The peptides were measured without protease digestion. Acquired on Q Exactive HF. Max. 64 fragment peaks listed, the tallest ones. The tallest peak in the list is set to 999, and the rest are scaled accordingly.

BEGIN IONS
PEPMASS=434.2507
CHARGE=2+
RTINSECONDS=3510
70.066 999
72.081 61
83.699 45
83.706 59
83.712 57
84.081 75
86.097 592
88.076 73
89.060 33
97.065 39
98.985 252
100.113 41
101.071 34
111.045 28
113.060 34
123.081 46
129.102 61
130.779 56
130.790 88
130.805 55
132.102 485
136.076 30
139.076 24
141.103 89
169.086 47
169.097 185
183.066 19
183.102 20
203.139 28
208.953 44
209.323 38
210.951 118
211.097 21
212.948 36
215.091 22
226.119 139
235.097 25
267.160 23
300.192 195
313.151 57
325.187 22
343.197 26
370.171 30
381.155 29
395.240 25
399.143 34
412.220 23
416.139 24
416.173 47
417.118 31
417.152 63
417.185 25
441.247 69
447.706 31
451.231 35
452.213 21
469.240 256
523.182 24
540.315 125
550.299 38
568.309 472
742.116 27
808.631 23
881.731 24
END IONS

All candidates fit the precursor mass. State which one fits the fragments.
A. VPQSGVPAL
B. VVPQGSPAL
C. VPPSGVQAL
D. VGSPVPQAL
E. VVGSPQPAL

VPQSGVPAL, candidate A. Matched b and y fragment ions: 7 for A, 4 for B, 2 for C, 2 for D and 5 for E.

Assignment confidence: 90%
Competing matches: VPGAGSVPAI (confidence 5%)
Fragment assignments, taking the likeliest candidate:
70.066: P immonium
72.081: V immonium
86.097: L/I immonium
101.071: Q immonium
132.102: y1
141.103: internal PA-CO
169.097: internal PA
203.139: y2
226.119: internal PQ
300.192: y3
313.151: internal PQS
325.187: b3
370.171: internal PQSG
412.220: b4
441.247: a5
451.231: b5-H2O
452.213: b5-NH3
469.240: b5
540.315: a6
550.299: b6-H2O
568.309: b6